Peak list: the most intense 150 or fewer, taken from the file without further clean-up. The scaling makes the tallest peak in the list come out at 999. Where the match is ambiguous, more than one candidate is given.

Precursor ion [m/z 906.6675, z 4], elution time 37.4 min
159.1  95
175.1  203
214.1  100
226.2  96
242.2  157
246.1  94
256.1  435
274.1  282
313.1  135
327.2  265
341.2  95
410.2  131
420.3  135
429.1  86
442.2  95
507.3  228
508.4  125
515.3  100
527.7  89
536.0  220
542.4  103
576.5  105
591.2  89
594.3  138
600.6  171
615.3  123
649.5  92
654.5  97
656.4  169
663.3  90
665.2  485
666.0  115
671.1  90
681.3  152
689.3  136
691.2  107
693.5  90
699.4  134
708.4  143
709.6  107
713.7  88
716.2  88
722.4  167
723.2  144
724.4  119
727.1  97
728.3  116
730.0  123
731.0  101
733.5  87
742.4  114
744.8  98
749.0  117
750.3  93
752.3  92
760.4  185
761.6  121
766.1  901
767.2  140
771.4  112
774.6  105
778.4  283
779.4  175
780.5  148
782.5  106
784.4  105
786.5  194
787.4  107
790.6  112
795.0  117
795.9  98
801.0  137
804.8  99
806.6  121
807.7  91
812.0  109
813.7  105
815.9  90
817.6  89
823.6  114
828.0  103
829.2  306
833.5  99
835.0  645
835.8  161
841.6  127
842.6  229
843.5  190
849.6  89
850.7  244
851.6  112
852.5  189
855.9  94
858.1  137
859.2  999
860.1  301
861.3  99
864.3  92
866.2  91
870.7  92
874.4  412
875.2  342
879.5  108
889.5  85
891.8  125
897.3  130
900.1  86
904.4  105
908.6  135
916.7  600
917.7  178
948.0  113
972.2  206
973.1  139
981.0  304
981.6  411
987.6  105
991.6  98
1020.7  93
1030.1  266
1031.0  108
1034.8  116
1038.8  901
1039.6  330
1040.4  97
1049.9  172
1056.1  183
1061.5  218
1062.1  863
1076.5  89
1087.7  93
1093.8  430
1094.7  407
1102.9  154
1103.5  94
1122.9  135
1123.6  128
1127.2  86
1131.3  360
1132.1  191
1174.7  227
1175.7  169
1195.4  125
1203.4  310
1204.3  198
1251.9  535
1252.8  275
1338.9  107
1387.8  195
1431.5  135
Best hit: DGTAPPPQSPSSPGSGQDEDWSDEESPRKVATGVR
Match confidence: 98%
Next best: none in contention
Modified residues: none
Taxon: Mus musculus
Precursor neutral mass: 3622.641 Da
Residues the ladder does not order: D1-P5, P6-P10, G16-Q17, W21-D23, E24-V34
Peaks accounted for: 159.1 = immonium W, 175.1 = y1, 246.1 = a3, 256.1 = y2-H2O or b3-H2O, 274.1 = y2 or b3, 442.2 = b5, 665.2 = y12 2+, 766.1 = y14 2+ or b17-H2O 2+, 835.0 = y23 3+, 859.2 = y15 2+, 916.7 = y16 2+, 981.0 = y17 2+, 1038.8 = y18 2+, 1131.3 = y20 2+, 1174.7 = y21 2+, 1203.4 = y22 2+, 1251.9 = y23 2+, 1338.9 = y25 2+

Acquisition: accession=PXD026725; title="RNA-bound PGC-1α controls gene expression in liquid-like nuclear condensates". Sample: Mus musculus. Proteolysis was carried out with trypsin. Fragments were measured at unit resolution, so match them within 0.5 m/z.